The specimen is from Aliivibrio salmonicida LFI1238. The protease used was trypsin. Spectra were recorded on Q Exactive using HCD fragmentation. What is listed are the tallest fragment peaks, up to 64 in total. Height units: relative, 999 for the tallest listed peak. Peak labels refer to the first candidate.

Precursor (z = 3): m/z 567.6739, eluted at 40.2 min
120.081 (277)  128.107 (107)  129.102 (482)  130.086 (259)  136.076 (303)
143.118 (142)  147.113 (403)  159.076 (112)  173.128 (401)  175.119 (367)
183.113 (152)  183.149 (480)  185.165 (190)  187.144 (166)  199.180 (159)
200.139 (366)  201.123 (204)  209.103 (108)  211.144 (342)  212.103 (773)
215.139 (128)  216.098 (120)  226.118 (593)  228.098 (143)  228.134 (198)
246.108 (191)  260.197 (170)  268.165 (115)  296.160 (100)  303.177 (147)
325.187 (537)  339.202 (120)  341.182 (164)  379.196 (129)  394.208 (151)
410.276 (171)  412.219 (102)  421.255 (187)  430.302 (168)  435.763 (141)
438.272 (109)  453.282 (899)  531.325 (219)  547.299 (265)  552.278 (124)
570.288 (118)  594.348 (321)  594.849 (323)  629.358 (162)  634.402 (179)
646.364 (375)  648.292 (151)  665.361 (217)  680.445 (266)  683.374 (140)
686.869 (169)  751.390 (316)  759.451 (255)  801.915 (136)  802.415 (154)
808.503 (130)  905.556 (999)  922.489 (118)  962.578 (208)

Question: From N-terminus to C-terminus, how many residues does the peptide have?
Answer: A total of 16 residues.

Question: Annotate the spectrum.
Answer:
* 147.113 = y1
* 260.197 = y2
* 430.302 = y4
* 680.445 = y6
* 808.503 = y7
* 905.556 = y8
* 453.282 = y8++
* 211.144 = b2
* 325.187 = b3
* 438.272 = b4
* 683.374 = b7
* 129.102 = y1-H2O
* 130.086 = y1-NH3
* 665.361 = b7-H2O
* 183.149 = a2
* 410.276 = a4
* 228.098 = int(SAS-H2O)
* 246.108 = int(SAS)
* 339.202 = int(IPQ)
* 412.219 = int(PNIS)
* 421.255 = int(LHAV)
* 547.299 = int(PQLHA)
* 570.288 = int(PNISAS)
* 646.364 = int(PQLHAV)

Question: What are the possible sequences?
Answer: {"LPNISASIPQLHAVIK": "very high, 99%"}

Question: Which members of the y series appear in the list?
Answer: y1, y2, y4, y6, y7 and y8.

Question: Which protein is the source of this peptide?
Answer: Isocitrate dehydrogenase [NADP] (icd, B6EIM0), residues 85 to 100.

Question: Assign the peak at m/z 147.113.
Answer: m/z 147.113 corresponds to y1, i.e. the last residue (K), charge 1+.